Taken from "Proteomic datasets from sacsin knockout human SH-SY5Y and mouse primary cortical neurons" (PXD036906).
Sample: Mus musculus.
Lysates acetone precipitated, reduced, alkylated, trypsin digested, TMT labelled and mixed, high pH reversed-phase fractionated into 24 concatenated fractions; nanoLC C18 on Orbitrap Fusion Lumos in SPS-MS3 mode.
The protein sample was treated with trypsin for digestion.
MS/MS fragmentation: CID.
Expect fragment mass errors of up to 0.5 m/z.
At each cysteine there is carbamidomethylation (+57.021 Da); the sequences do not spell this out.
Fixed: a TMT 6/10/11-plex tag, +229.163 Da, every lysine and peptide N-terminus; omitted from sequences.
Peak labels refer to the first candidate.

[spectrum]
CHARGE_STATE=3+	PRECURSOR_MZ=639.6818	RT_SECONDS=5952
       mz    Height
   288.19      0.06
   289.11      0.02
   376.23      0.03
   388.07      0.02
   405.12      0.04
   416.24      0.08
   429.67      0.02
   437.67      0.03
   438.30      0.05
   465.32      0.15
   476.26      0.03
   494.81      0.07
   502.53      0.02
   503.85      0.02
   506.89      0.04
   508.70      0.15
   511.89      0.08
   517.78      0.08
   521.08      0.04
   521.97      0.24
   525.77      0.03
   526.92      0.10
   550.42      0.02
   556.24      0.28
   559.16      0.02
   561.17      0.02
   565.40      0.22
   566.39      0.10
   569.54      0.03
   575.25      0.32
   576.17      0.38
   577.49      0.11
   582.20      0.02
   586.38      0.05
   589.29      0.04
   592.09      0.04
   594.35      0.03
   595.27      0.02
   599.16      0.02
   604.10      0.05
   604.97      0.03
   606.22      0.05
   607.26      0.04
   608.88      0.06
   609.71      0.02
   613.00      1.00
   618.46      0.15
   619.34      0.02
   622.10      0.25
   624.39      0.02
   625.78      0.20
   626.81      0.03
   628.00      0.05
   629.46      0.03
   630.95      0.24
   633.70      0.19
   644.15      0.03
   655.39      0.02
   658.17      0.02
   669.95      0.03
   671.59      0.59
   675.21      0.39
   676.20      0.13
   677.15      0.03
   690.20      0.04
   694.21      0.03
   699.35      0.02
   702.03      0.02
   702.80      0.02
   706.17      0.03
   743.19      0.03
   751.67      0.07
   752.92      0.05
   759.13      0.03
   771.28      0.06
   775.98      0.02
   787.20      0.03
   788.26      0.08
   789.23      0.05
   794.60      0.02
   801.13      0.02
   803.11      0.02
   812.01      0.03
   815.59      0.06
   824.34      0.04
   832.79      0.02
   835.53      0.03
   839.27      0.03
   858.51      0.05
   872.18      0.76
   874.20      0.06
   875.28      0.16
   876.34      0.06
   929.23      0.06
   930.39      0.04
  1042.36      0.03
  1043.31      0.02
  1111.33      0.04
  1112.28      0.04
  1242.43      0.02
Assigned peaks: y2 +LR = 288.19; y3 +Q = 416.24; y4 +C = 576.17; y5 +V = 675.21; y6 +I = 788.26; y7 +S = 875.28; b4 = 644.15; b5 +V = 743.19; b7 +DA = 929.23; b7^2 = 465.32; b8^2 +L = 521.97; b9^2 +S = 565.40; b10 +I = 1242.43; b10^2 = 622.10; b11^2 +V = 671.59; b14^2 +CQL = 872.18; b9-H2O^2 = 556.24; b10-H2O^2 = 613.00; precursor-H2O^3 = 633.70; y5 iso1 = 676.20; y6 iso1 = 789.23; y7 iso1 = 876.34
Leading candidate: EEGVVDALSIVCQLR
ID confidence: 99%
Next best: none
Modifications: only the fixed ones
Formula: C79[13C]4H142N21[15N]O27S
Monoisotopic mass: 1916.0240 Da
Explained intensity: 58%
Bond coverage: 10 of 14
Source protein: Receptor-type tyrosine-protein phosphatase R (Ptprr, Q62132)
Observed mass: 1916.024 Da
Order not shown by the fragments: E1-V4, D6-A7